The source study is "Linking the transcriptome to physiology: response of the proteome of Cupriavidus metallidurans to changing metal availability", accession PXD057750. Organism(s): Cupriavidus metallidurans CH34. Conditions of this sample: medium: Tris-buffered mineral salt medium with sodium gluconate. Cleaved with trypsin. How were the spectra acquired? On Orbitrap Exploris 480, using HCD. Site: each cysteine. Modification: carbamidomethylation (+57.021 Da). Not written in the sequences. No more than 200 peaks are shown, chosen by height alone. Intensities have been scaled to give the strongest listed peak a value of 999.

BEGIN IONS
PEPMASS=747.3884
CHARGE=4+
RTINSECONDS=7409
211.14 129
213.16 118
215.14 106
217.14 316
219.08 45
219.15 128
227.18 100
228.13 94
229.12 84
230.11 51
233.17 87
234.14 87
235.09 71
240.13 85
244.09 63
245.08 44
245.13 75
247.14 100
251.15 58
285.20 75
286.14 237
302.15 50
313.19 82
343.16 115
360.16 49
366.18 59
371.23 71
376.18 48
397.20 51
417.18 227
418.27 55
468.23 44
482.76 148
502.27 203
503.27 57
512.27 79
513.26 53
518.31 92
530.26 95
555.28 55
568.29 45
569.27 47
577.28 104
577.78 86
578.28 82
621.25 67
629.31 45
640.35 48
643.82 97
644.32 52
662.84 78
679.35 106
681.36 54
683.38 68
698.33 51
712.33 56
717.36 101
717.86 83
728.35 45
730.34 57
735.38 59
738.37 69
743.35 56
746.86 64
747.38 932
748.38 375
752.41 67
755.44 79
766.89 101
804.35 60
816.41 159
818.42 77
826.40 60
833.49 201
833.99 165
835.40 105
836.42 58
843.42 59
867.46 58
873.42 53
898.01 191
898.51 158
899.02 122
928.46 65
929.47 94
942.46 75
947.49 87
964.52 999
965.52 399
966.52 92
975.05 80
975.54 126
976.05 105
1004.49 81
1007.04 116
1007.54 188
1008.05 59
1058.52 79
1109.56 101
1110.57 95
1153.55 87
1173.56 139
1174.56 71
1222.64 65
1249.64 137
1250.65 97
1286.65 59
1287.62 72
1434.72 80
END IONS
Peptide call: AVLNDVAKDEGQTIVFIDEIHTM(ox)VGAGK
Probability correct: 90%
Modified residues: oxidation on M23
Calculated mass: 2985.5117 Da
Explained intensity: 21%
Backbone bonds with an ion: 11 of 27
Protein match: Chaperone protein ClpB (clpB, Q1LLY8)
Measured neutral mass: 2985.524 Da
Order not shown by the fragments: A1-D5, V6-A7, K8-I14, E19-I20, T22-A26
Fragment assignments:
  747.38 prec++++
  816.41 y8
  1173.56 y11
  679.35 y7
  766.89 y14++
  717.36 y13++
  1109.56 y11-CH4SO
  643.82 y12++
  929.47 y17-NH3++
  947.49 b27+++
  717.86 y13++ isotope
  1058.52 y10
  1174.56 y11 isotope
  683.38 b7
  752.41 y8-CH4SO
  928.46 b26+++
  1222.64 y12-CH4SO
  1286.65 y12
  513.26 b5
  644.32 y12++ isotope